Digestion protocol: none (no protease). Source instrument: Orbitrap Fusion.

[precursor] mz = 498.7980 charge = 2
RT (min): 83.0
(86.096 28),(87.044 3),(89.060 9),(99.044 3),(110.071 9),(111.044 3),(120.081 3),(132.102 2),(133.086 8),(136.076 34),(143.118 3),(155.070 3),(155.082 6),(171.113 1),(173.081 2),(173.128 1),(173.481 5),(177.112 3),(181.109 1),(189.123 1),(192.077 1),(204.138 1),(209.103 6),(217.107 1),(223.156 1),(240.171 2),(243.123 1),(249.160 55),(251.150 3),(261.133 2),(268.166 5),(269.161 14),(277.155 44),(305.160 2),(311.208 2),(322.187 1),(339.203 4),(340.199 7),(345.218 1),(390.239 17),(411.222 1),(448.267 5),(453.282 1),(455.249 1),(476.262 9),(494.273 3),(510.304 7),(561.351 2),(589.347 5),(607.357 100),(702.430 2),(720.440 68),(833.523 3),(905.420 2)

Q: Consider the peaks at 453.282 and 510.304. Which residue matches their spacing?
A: The two peaks differ by 57.022; this matches glycine (G), residue mass 57.021.

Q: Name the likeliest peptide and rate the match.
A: YILPGIAHL
Reliability: 0.99

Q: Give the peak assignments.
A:
mz,ion
132.102,y1 +L
269.161,y2 +H
340.199,y3 +A
453.282,y4 +I
510.304,y5 +G
607.357,y6 +P
720.440,y7 +L
833.523,y8 +I
277.155,b2 +YI
390.239,b3 +L
251.150,y2-H2O
322.187,y3-H2O
249.160,a2
143.118,internal GI-CO
155.082,internal PG
171.113,internal GI
181.109,internal AH-CO
209.103,internal AH
268.166,internal LPG
339.203,internal PGIA
476.262,internal PGIAH
86.096,immonium L/I
110.071,immonium H
136.076,immonium Y

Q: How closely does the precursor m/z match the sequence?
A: The m/z calculates to 498.7975, so the error is +1.0 ppm.

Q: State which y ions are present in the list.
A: y1, y2, y3, y4, y5, y6, y7 and y8.